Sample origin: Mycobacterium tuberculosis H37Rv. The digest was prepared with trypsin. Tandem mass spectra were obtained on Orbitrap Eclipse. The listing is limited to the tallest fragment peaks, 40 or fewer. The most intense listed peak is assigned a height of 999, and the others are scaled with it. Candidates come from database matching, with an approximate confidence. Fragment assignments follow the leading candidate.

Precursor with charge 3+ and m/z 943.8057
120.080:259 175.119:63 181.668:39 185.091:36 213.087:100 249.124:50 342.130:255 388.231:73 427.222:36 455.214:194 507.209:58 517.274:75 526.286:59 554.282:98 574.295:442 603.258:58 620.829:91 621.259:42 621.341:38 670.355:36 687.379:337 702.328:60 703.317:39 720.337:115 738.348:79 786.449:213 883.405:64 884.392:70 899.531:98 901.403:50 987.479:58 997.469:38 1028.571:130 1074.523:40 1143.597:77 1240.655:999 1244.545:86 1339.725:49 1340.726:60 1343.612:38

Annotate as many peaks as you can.
y1 +R (175.12); y3 +VN (388.23); y4 +E (517.27); y5 +G (574.30); y6 +L (687.38); y7 +V (786.45); y8 +L (899.53); y9 +E (1028.57); y10 +D (1143.60); y11 +P (1240.66); y11^2+ (620.83); y12 +V (1339.73); y12^2+ (670.36); b6 (738.35); b7 +Y (901.40); b10 +LDD (1244.55); b11 +V (1343.61); b5-H2O (621.26); b6-H2O (720.34); b7-H2O (883.41); b7-NH3 (884.39); b8-NH3 (997.47); a2 (249.12); internal-PD-CO (185.09); internal-PD (213.09); internal-PDE (342.13); internal-PDEL (455.21); internal-YLDD (507.21); internal-PDELV (554.28); immonium F (120.08); y12 iso1 (1340.73)

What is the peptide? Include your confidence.
EFFNTVYLDDVFVPDELVLGEVNR
Posterior probability: 0.99

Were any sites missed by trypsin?
None.

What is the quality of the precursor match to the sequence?
The error is +1.6 ppm relative to the theoretical m/z of 943.8042.

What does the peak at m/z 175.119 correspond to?
Peak at m/z 175.119, assigned y1: the last residue (R), charge 1+.

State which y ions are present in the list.
y1, y3, y4, y5, y6, y7, y8, y9, y10, y11 and y12.